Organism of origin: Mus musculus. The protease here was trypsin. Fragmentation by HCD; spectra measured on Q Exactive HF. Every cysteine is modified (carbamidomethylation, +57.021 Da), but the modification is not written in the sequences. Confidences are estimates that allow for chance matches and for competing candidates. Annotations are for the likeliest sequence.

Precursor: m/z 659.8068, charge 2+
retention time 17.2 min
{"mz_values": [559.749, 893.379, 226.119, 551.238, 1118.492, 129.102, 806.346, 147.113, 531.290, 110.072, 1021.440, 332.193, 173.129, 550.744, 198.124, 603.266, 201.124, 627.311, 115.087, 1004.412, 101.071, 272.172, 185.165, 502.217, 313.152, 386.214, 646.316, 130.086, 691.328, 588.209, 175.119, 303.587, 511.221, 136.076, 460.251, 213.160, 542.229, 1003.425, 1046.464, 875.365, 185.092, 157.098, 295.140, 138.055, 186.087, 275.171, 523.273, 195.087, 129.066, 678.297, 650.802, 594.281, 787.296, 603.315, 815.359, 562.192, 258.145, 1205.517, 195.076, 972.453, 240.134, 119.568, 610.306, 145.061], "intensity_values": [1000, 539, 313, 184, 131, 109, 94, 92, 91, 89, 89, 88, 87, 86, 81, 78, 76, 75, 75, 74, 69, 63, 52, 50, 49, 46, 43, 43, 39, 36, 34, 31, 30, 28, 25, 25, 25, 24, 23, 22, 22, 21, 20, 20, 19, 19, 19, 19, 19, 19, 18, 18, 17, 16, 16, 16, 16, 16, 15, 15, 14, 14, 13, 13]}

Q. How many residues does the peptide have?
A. 12 residues long.

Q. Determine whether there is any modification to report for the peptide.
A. The answer is no.

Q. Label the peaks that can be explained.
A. 101.071: Q immonium; 129.102: y(1)-H2O; 130.086: y(1)-NH3; 147.113: y(1); 157.098: internal SP-CO; 173.129: a(2); 185.092: internal SP; 186.087: internal QG; 198.124: internal PQ-CO; 201.124: b(2); 226.119: internal PQ; 258.145: y(2)-NH3; 275.171: y(2); 295.140: internal SPQ-H2O; 313.152: internal SPQ; 332.193: y(3); 460.251: y(4); 502.217: y(9)-H2O 2+; 511.221: y(9) 2+; 531.290: y(5); 550.744: y(10)-H2O 2+; 551.238: y(10)-NH3 2+; 559.749: y(10) 2+; 588.209: internal PQSCD; 603.266: y(11) 2+; 646.316: y(6); 650.802: prec-H2O 2+; 806.346: y(7); 875.365: y(8)-H2O; 893.379: y(8); 1003.425: y(9)-H2O; 1004.412: y(9)-NH3; 1021.440: y(9); 1118.492: y(10); 1205.517: y(11)

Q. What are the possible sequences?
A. ISPQSCDAQGQK
Conf.: very high
Not ruled out: none close

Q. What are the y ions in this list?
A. y1, y2, y3, y4, y5, y6, y7, y8, y9, y10 and y11.

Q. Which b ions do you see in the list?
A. b2.

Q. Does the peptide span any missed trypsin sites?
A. Count: 0.